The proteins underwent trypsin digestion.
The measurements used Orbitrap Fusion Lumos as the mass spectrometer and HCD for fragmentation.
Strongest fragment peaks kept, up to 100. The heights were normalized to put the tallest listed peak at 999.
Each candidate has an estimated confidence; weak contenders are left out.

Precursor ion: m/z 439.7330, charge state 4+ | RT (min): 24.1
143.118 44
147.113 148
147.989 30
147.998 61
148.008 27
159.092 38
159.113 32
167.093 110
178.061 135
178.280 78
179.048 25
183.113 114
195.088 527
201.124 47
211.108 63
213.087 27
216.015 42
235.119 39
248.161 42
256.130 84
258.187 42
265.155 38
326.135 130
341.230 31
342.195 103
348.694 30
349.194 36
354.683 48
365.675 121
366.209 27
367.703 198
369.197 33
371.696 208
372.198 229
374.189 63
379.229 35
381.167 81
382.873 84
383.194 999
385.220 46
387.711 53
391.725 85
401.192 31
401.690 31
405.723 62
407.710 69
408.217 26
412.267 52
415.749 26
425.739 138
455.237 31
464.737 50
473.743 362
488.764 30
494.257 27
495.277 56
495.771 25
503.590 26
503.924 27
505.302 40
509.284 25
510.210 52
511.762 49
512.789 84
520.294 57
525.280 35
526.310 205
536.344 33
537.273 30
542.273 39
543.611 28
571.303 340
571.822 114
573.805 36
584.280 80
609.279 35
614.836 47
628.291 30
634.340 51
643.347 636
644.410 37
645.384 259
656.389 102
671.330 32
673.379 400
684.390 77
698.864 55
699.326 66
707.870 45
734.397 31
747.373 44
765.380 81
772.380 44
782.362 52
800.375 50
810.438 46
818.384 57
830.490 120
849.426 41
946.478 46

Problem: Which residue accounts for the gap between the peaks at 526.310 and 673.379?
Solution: Measured gap 147.069 versus residue mass 147.068: a match to phenylalanine (F).

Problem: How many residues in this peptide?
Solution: It has 16 residues.

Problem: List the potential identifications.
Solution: RLAANFHPDGRAMATK
Probability correct: 0.99
Alternative assignments: none

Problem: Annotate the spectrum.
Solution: y1 (147.11), y2 (248.16), b3 (341.23), y7²⁺ (367.70), b7²⁺ (405.72), b4 (412.27), y9-H2O²⁺ (464.74), y9²⁺ (473.74), b14³⁺ (503.59), b14³⁺ isotope (503.92), b5-NH3 (509.28), b9²⁺ (511.76), b5 (526.31), b15³⁺ (537.27), y10²⁺ (542.27), internal-PDGRAM (628.29), a6 (645.38), b6 (673.38), y7 (734.40), b7 (810.44), y8 (849.43), y9 (946.48)

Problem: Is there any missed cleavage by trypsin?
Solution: Cleavage was missed after R1 and R11, for a total of 2.

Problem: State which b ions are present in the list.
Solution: b3, b4, b5, b6, b7, b9, b14 and b15.

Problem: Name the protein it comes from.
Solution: TBC1 domain family member 25 (TBC1D25, Q3MII6, Homo sapiens), residues 361 to 376; it is shared, with other genes numbering 1.

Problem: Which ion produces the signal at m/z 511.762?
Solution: The signal at m/z 511.762 is annotated b9²⁺: the first 9 residues (RLAANFHPD), charge 2+.